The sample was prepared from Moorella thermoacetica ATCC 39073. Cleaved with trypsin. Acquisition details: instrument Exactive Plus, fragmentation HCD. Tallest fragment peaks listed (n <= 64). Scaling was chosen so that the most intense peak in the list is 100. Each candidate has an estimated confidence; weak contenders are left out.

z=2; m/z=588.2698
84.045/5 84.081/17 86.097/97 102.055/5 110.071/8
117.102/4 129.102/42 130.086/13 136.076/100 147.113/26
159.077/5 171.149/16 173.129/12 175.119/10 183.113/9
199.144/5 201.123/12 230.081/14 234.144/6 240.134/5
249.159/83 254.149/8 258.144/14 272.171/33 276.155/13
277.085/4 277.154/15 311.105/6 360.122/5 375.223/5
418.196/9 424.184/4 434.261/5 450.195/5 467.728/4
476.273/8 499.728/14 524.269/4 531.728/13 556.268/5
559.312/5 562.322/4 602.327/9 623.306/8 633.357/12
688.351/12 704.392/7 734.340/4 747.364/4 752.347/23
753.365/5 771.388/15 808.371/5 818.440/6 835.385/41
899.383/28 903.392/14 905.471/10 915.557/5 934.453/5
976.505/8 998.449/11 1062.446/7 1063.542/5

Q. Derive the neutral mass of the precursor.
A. Neutral mass: 1174.525 Da; formula: (m/z − 1.00728) × 2.

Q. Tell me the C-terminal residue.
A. Lysine (K)

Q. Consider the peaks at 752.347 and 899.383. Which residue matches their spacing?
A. Subtraction gives 147.036, which matches the residue mass of methionine (M) with oxidation (147.035).

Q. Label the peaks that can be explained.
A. 147.113 -> y1+ +K, 276.155 -> y2+ +E, 375.223 -> y3+ +V, 476.273 -> y4+ +T, 623.306 -> y5+ +M(ox), 752.347 -> y6+ +E, 899.383 -> y7+ +M(ox), 450.195 -> y7++, 1062.446 -> y8+ +Y, 531.728 -> y8++, 277.154 -> b2+ +LY, 129.102 -> y1-H2O+, 130.086 -> y1-NH3+, 258.144 -> y2-H2O+, 688.351 -> y6-CH4SO+, 734.340 -> y6-H2O+, 835.385 -> y7-CH4SO+, 418.196 -> y7-CH4SO++, 998.449 -> y8-CH4SO+, 499.728 -> y8-CH4SO++, 249.159 -> a2+, 556.268 -> precursor-CH4SO++, 277.085 -> internal M(ox)E, 311.105 -> internal YM(ox), 84.045 -> imm(E-H2O), 84.081 -> imm(K-NH3), 86.097 -> imm(L/I), 102.055 -> imm(E), 136.076 -> imm(Y)

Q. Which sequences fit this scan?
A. LYM(ox)EM(ox)TVEK, 0.99
Probable second peptide in the scan: LSASNAAQTVSK, 2+, precursor 588.81. Ions: 201.123 -> b2+, 234.144 -> y2+, 434.261 -> y4+, 562.322 -> y5+, 633.357 -> y6+, 704.392 -> y7+, 818.440 -> y8+, 905.471 -> y9+, 976.505 -> y10+, 1063.542 -> y11+